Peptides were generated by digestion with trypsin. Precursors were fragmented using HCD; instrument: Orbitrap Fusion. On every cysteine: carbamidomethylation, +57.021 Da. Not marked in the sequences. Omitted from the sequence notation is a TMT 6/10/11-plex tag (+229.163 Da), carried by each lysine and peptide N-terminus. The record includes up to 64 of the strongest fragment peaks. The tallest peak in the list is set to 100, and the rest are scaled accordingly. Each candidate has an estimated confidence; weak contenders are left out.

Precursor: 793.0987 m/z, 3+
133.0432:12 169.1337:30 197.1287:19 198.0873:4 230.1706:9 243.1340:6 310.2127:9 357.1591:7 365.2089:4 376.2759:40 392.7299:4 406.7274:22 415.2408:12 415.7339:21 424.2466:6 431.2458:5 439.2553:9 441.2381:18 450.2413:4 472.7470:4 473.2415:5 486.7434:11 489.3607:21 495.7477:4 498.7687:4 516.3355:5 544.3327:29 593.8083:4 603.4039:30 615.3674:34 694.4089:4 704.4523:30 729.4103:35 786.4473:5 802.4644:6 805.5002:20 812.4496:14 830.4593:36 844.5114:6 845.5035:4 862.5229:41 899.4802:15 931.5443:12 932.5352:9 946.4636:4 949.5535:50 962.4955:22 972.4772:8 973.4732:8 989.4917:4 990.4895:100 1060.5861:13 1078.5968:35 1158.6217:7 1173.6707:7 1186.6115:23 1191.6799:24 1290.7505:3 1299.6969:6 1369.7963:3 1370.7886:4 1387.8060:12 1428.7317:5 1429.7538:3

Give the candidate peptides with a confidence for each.
GSGIANTCPVLESGTTNLK
Chance of being right: 0.99

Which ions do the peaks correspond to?
133.0432: immonium C(cam)
169.1337: internal PV-CO
197.1287: internal PV
230.1706: cleaved tag
243.1340: internal LE
310.2127: internal PVL
357.1591: internal CPV
376.2759: y1
431.2458: b3
439.2553: internal PVLE
489.3607: y2
516.3355: a4
544.3327: b4
603.4039: y3
615.3674: b5
694.4089: y11++
704.4523: y4
729.4103: b6
802.4644: a7
805.5002: y5
812.4496: b7-H2O
830.4593: b7
844.5114: y6-H2O
862.5229: y6
931.5443: y7-H2O
932.5352: y7-NH3
949.5535: y7
962.4955: a8
972.4772: b8-H2O
973.4732: b8-H2O M+1
990.4895: b8
1060.5861: y8-H2O
1078.5968: y8
1158.6217: a10
1173.6707: y9-H2O
1186.6115: b10
1191.6799: y9
1290.7505: y10
1299.6969: b11
1369.7963: y11-H2O
1370.7886: y11-H2O M+1
1387.8060: y11
1428.7317: b12

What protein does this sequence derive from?
Oxygen-evolving enhancer protein 1, chloroplastic (PSBO, P12853), residues 67 to 85 (other genes whose proteins hold it: 1).